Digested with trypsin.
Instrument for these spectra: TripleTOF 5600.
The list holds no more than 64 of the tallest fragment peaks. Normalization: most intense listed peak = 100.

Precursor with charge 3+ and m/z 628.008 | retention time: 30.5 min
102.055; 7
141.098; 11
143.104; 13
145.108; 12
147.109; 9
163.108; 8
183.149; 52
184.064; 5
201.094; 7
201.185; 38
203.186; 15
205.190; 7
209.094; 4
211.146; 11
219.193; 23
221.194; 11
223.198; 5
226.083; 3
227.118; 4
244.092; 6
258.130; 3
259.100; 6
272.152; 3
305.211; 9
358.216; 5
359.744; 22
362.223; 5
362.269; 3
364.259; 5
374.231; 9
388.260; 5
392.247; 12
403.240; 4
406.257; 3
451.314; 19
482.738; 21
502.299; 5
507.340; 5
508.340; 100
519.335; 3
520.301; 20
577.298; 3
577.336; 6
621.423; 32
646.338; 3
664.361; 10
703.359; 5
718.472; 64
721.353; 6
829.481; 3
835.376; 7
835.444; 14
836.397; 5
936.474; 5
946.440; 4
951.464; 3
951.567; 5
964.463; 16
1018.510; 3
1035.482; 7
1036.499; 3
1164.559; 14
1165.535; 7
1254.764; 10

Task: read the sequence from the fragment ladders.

Precursor m/z = 628.008, charge = 3+, neutral mass = 1881.002 Da.

y series, reading in from the C-terminus, initial value water plus a proton (19.018):
y1 451.314: +432.296 = K(+304.21)
y2 508.340: +57.026 = G
y3 621.423: +113.083 = L/I
y4 718.472: +97.049 = P
MH+ minus the last y ion: 1163.54 = a gap that this step does not resolve

Start at 1.007 (a proton) and follow the b series from the N-terminus:
b1 392.247: +391.240 = S with the terminal +304.21
b2 520.301: +128.054 = Q
b3 577.336: +57.035 = G
b4 664.361: +87.025 = S
b 964.463: +300.102 = a gap that this step does not resolve
b 1035.482: +71.019 = A

Between the cleavages of b 1035.482 and y 718.472, by the precursor mass: 129.06 = E

Sequence with mass gaps: (+304.21)-SQGS[gap 300.102]AEPLGK(+304.21). Each L may be isoleucine.

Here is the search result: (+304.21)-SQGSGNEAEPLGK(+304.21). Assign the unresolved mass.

GNE accounts for the 300.102 gap (calc. 300.107).
Total: 1881.005 Da calculated, 1881.002 Da from the precursor.

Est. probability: 99%
Identified fragments: 451.314 y1, 508.340 y2, 621.423 y3, 718.472 y4, 359.744 y4 2+, 392.247 b1, 520.301 b2, 577.336 b3, 664.361 b4, 964.463 b7, 1035.482 b8, 1164.559 b9, 502.299 b2-H2O, 646.338 b4-H2O, 703.359 b5-H2O, 946.440 b7-H2O, 936.474 a7, 183.149 PL-CO internal, 211.146 PL internal, 226.083 NE-H2O internal, 244.092 NE internal, 102.055 imm(E), 305.211 whole tag